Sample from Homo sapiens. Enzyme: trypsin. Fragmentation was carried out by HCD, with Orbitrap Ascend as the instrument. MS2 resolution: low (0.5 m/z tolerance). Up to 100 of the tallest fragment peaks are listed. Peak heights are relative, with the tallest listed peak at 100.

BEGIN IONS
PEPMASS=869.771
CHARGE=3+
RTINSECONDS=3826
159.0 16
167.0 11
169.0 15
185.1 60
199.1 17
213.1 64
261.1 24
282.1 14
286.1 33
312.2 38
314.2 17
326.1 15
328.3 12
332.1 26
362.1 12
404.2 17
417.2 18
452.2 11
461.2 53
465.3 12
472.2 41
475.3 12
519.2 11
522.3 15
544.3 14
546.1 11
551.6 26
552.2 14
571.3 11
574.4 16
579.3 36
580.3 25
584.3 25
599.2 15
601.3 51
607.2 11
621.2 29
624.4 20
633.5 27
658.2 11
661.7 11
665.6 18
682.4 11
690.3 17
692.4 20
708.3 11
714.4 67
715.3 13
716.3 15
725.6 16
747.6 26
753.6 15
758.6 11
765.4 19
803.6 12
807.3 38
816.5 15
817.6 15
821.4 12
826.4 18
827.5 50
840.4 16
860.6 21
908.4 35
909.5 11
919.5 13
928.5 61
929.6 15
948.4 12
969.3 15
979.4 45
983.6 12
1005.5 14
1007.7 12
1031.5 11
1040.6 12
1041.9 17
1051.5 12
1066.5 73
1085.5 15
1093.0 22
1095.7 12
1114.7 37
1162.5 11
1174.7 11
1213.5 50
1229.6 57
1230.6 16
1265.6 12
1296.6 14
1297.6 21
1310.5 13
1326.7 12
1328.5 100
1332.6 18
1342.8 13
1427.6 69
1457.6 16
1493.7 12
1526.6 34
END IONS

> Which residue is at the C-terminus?
Arginine [R].

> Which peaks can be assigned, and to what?
185.1: y1 +R[+10.0083]
286.1: y2 +T
472.2: y4 +GE
601.3: y5 +E
714.4: y6 +L
827.5: y7 +L
928.5: y8 +T
1114.7: y9 +W
1229.6: y10 +D
1342.8: y11 +I
1031.5: y17^2
261.1: b2 +YP
332.1: b3 +A
682.4: b6 +LTK[+8.0142]
908.4: b8 +PE
1265.6: b11 +NQD
633.5: b11^2
690.3: b12^2 +I
1493.7: b13 +D
747.6: b13^2
840.4: b14^2 +W
314.2: b3-18
1005.5: b9-17
624.4: b11-18^2
417.2: a4
159.0: imm W
715.3: y6 M+1
909.5: b8 M+1
929.6: y8 M+1
1230.6: y10 M+1

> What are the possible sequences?
YPALTK[+8.0142]PENQDIDWTLLEGETR[+10.0083]
Reliability: secure

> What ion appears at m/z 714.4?
At m/z 714.4 the ion is y6, which denotes the last 6 residues (LEGETR), charge 1+.

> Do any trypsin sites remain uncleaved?
Count: 0.

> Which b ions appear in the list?
b2, b3, b6, b8, b11, b12, b13 and b14.